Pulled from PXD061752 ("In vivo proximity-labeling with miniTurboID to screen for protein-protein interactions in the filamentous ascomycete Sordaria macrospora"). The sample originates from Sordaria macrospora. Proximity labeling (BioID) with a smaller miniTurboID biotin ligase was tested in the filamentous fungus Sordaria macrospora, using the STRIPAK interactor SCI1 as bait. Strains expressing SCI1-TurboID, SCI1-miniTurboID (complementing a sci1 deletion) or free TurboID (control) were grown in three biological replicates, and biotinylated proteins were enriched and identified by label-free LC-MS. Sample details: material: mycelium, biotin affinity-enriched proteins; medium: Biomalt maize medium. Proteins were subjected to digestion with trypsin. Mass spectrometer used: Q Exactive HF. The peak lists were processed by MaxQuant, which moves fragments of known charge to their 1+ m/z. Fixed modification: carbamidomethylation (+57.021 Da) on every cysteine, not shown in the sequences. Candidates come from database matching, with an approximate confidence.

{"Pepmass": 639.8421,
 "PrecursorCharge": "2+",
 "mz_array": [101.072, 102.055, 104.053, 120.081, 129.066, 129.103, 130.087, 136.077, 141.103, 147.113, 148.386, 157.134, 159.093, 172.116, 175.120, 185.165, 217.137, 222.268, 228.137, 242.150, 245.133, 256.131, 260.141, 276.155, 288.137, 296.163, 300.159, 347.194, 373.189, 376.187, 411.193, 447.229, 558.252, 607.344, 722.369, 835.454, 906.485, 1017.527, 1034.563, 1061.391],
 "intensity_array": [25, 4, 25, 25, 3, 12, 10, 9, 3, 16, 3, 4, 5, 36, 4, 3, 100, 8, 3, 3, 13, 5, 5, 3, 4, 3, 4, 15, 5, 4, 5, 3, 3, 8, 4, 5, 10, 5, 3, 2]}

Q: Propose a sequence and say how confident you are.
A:
#1 MIQALDFIAEK (0.99)

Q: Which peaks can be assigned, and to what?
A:
101.072: Imm-Q
102.055: Imm-E
104.053: Imm-M
120.081: Imm-F
129.103: y1-H2O
130.087: y1-NH3
147.113: y1
217.137: a2
242.150: IQ internal
245.133: b2
276.155: y2
347.194: y3
373.189: b3
376.187: LDF internal
607.344: y5
722.369: y6
835.454: y7
906.485: y8
1017.527: y9-NH3
1034.563: y9